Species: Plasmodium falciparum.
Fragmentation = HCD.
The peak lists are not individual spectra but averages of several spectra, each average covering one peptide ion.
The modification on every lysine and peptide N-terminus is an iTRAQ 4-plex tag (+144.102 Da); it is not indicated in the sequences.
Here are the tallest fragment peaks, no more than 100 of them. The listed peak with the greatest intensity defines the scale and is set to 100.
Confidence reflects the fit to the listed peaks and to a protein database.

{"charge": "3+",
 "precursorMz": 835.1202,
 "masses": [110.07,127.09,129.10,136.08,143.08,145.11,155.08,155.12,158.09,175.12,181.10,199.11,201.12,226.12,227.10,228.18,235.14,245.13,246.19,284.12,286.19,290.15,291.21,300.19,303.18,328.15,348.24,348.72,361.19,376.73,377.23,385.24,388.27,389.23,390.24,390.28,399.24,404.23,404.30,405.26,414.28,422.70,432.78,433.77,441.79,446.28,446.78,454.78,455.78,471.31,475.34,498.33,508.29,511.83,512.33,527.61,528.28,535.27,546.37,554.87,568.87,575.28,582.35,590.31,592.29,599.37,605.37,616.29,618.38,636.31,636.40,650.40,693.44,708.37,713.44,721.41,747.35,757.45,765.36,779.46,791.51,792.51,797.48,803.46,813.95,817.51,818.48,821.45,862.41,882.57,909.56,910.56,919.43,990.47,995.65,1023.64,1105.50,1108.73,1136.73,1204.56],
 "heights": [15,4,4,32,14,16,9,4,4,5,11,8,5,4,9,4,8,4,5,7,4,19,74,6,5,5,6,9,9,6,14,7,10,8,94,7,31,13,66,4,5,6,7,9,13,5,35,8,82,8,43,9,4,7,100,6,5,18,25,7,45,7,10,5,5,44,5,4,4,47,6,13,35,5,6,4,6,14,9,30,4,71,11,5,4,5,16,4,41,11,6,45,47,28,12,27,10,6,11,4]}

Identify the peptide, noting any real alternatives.
- RIGQPTLLLYVDAGPETMTQR 99%

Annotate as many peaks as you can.
ion	m/z
b8(2+)	512.33
b6-18(2+)	390.24
b7(2+)	455.78
y8	919.43
y5	636.31
b7	910.56
b9(2+)	568.87
b4	599.37
y7	862.41
b7-18(2+)	446.78
imm Y	136.08
b6(2+)	399.24
b6-18	779.46
y9	990.47
b8	1023.64
y4	535.27
tag ion	145.11
b12(2+)	757.45
b10(2+)	650.40
y3	404.23
a8	995.65
internal PT-18	181.10
b9	1136.73
b6	797.48
a7	882.57
b4-17	582.35
y10	1105.50
y6	765.36
internal GP	155.08
internal PE	227.10
b5(2+)	348.72
internal PT	199.11
internal GPE	284.12
a9	1108.73
y6-18	747.35
b4(2+)	300.19
y7-18(2+)	422.70
internal PET	328.15
y1	175.12
y2	303.18
internal GP-28	127.09
y11	1204.56
internal QP	226.12
y1-17	158.09

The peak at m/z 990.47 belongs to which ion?
Peak at m/z 990.47, assigned y9: the last 9 residues (AGPETMTQR), charge 1+.

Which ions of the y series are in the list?
y1, y2, y3, y4, y5, y6, y7, y8, y9, y10 and y11.